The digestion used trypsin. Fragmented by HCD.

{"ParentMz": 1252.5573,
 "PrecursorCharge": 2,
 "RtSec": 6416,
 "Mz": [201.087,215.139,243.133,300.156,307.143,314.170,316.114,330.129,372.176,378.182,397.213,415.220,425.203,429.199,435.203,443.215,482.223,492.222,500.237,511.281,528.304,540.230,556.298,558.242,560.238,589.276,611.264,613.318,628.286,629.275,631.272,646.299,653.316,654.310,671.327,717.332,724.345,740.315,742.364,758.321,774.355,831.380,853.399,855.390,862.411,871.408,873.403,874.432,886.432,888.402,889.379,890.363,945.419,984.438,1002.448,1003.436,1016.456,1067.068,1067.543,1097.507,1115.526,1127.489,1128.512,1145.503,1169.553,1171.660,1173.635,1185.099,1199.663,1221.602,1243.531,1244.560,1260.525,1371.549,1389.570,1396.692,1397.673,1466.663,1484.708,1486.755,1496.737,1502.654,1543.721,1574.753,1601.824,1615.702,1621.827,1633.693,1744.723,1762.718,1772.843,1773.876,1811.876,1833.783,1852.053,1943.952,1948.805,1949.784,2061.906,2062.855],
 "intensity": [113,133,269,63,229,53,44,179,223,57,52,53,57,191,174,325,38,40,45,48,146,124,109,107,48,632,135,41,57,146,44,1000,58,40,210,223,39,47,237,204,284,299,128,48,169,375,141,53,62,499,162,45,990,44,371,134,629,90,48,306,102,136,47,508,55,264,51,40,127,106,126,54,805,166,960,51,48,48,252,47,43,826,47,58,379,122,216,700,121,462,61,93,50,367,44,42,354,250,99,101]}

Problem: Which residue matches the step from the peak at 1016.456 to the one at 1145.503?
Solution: Measured gap 129.047 versus residue mass 129.043: a match to glutamate (E).

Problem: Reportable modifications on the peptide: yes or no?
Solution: Yes, the peptide has deamidation on Q2 and carbamidomethylation on C25.

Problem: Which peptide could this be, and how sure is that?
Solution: LQ[Deamidated]EALDAEMLEDEAGGGGAGPGGAC[Carbamidomethyl]K (confidence 99%)

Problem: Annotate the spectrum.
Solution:
307.143 → y2
378.182 → y3
435.203 → y4
492.222 → y5
589.276 → y6
646.299 → y7
717.332 → y8
774.355 → y9
831.380 → y10
888.402 → y11
945.419 → y12
1016.456 → y13
1145.503 → y14
1260.525 → y15
1389.570 → y16
1502.654 → y17
1633.693 → y18
1762.718 → y19
1833.783 → y20
1948.805 → y21
2061.906 → y22
243.133 → b2
372.176 → b3
443.215 → b4
556.298 → b5
671.327 → b6
742.364 → b7
871.408 → b8
1002.448 → b9
1115.526 → b10
1244.560 → b11
629.275 → y7-NH3
1127.489 → y14-H2O
1371.549 → y16-H2O
1615.702 → y18-H2O
1744.723 → y19-H2O
425.203 → b4-H2O
653.316 → b6-H2O
724.345 → b7-H2O
853.399 → b8-H2O
984.438 → b9-H2O
1097.507 → b10-H2O
215.139 → a2
415.220 → a4
528.304 → a5
1243.531 → prec-H2O^2
201.087 → EA internal
300.156 → ALD internal
314.170 → EAL internal
316.114 → DAE internal
330.129 → Q[Deamidated]EA internal
429.199 → EALD internal

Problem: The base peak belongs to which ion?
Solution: The signal at m/z 646.299 is annotated y7: the last 7 residues (GPGGACK), charge 1+.

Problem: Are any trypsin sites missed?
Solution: There are none.

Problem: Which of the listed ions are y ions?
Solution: y2, y3, y4, y5, y6, y7, y8, y9, y10, y11, y12, y13, y14, y15, y16, y17, y18, y19, y20, y21 and y22.